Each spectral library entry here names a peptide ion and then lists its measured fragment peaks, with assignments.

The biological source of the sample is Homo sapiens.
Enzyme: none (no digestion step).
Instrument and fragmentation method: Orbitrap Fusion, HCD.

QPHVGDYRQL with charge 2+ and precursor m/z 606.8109
MZ:86.0963; i:2; id:Imm-L/I
MZ:101.0709; i:2; id:a1
MZ:110.0712; i:23; id:Imm-H
MZ:112.0868; i:2; id:Imm-R-NH3
MZ:115.0864; i:2
MZ:129.1022; i:3
MZ:132.1017; i:1; id:y1
MZ:136.0756; i:5; id:Imm-Y
MZ:138.0662; i:3
MZ:140.1181; i:2
MZ:157.1083; i:2
MZ:164.1182; i:3
MZ:166.0612; i:1
MZ:173.1286; i:3
MZ:173.4814; i:4
MZ:180.1131; i:8
MZ:181.0971; i:7
MZ:191.0815; i:10
MZ:197.1282; i:1
MZ:207.1003; i:1
MZ:208.1082; i:26; id:b2-H2O
MZ:209.0922; i:5; id:b2-NH3
MZ:209.1398; i:16; id:internal HV-CO
MZ:223.1566; i:1
MZ:225.0431; i:2
MZ:225.1712; i:2
MZ:226.1186; i:2; id:b2
MZ:235.1191; i:4; id:internal PH
MZ:237.1348; i:10; id:internal HV
MZ:239.0949; i:3
MZ:242.1496; i:3; id:y2-H2O
MZ:243.1343; i:3; id:y2-NH3
MZ:268.1406; i:1
MZ:286.1513; i:2
MZ:295.1040; i:1
MZ:299.0624; i:2
MZ:300.1460; i:1
MZ:302.1613; i:2
MZ:303.1455; i:8
MZ:318.1566; i:3
MZ:320.1724; i:4; id:internal YR
MZ:327.1573; i:1
MZ:328.1409; i:1
MZ:338.1827; i:2
MZ:345.1679; i:4; id:b3-H2O
MZ:346.1513; i:17; id:b3-NH3
MZ:369.1208; i:1
MZ:382.2095; i:1
MZ:399.2361; i:3; id:y3-NH3
MZ:409.1839; i:6; id:internal HVGD
MZ:416.2625; i:2; id:y3
MZ:417.2253; i:11
MZ:418.1744; i:1
MZ:431.2037; i:2
MZ:437.7120; i:2
MZ:445.2201; i:4; id:b4-NH3
MZ:466.2414; i:11
MZ:468.7224; i:2; id:b8-NH3++
MZ:475.1939; i:2
MZ:492.2217; i:2; id:internal GDYR
MZ:492.2957; i:1
MZ:494.2546; i:43; id:y8++
MZ:502.2414; i:2; id:b5-NH3
MZ:524.9919; i:1
MZ:532.7500; i:2; id:b9-NH3++
MZ:541.2632; i:5; id:b9++
MZ:541.7551; i:4
MZ:579.2717; i:1
MZ:579.3259; i:47; id:y4
MZ:579.3785; i:2
MZ:589.3043; i:4
MZ:589.7883; i:3
MZ:590.3153; i:2
MZ:591.2911; i:2
MZ:597.8054; i:77; id:precursor-H2O++
MZ:598.3000; i:100; id:precursor-NH3++
MZ:604.9880; i:1
MZ:616.2854; i:6; id:b6-H2O
MZ:617.2695; i:9; id:b6-NH3
MZ:638.2919; i:4
MZ:694.3541; i:3; id:y5
MZ:737.3584; i:2
MZ:746.3596; i:1
MZ:751.3737; i:39; id:y6
MZ:796.3724; i:1
MZ:850.4422; i:25; id:y7
MZ:874.4163; i:3
MZ:970.4703; i:1; id:y8-NH3
MZ:987.5009; i:25; id:y8
Confidence: high, 99%

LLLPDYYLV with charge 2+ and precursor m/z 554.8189
MZ:84.0451; i:2
MZ:86.0923; i:3
MZ:86.0938; i:10
MZ:86.0971; i:100; id:Imm-L/I
MZ:86.1003; i:3
MZ:87.0448; i:3
MZ:89.0604; i:19
MZ:97.6074; i:2
MZ:102.0558; i:2
MZ:103.0398; i:2
MZ:118.0820; i:3
MZ:118.0873; i:34; id:y1
MZ:120.0818; i:7
MZ:124.0818; i:2
MZ:129.1034; i:7
MZ:132.1031; i:15
MZ:133.0871; i:16
MZ:136.0705; i:3
MZ:136.0769; i:37; id:Imm-Y
MZ:143.1192; i:13
MZ:159.0933; i:2
MZ:171.1145; i:5
MZ:173.1301; i:2
MZ:173.4796; i:5
MZ:177.1138; i:9
MZ:185.0939; i:3; id:internal PD-CO
MZ:185.1665; i:2
MZ:197.1304; i:2
MZ:199.1826; i:16; id:a2
MZ:213.0767; i:2
MZ:213.0892; i:23; id:internal PD
MZ:215.1413; i:2
MZ:221.0801; i:2
MZ:221.1407; i:3
MZ:226.1572; i:6
MZ:227.1052; i:2
MZ:227.1778; i:23; id:b2
MZ:231.1728; i:17; id:y2
MZ:243.1366; i:10
MZ:245.1882; i:3
MZ:249.1624; i:3; id:internal YL-CO
MZ:260.2001; i:3
MZ:261.1476; i:3
MZ:277.1578; i:5; id:internal YL
MZ:279.1732; i:2
MZ:284.2000; i:4
MZ:298.1430; i:3
MZ:299.1432; i:3; id:internal YY-CO
MZ:317.2249; i:2
MZ:326.1747; i:3; id:internal LPD
MZ:327.1379; i:3; id:internal YY
MZ:340.2631; i:8; id:b3
MZ:348.1588; i:3
MZ:356.2217; i:2
MZ:357.2536; i:14
MZ:376.1545; i:22; id:internal PDY
MZ:390.2421; i:2
MZ:393.1805; i:2
MZ:394.2379; i:3; id:y3
MZ:413.2443; i:3
MZ:439.7421; i:6
MZ:442.1660; i:2; id:internal DYY
MZ:461.2458; i:3
MZ:469.8228; i:3
MZ:470.3380; i:6
MZ:489.2396; i:7; id:internal LPDY
MZ:496.2842; i:11
MZ:511.2242; i:8
MZ:526.3306; i:2
MZ:538.3336; i:4
MZ:539.2205; i:9; id:internal PDYY
MZ:545.8178; i:2; id:precursor-H2O++
MZ:546.8474; i:28
MZ:551.1413; i:2
MZ:569.3099; i:2
MZ:574.3303; i:2
MZ:583.4236; i:3
MZ:602.3260; i:4
MZ:624.3098; i:8
MZ:639.4154; i:5
MZ:652.3057; i:13; id:internal PDYYL
MZ:687.4143; i:2; id:a6
MZ:696.5109; i:3
MZ:697.5052; i:2
MZ:715.4107; i:12; id:b6
MZ:737.3953; i:6
MZ:752.4998; i:6
MZ:765.3906; i:18
MZ:769.3857; i:14; id:y6
MZ:825.5538; i:7
MZ:847.4129; i:3
MZ:850.4805; i:5; id:a7
MZ:860.4617; i:2; id:b7-H2O
MZ:863.4229; i:3
MZ:872.5521; i:2
MZ:878.4760; i:54; id:b7
MZ:882.4714; i:4; id:y7
MZ:938.6384; i:3
MZ:976.4656; i:5
MZ:991.5609; i:34; id:b8
Confidence: high, 99%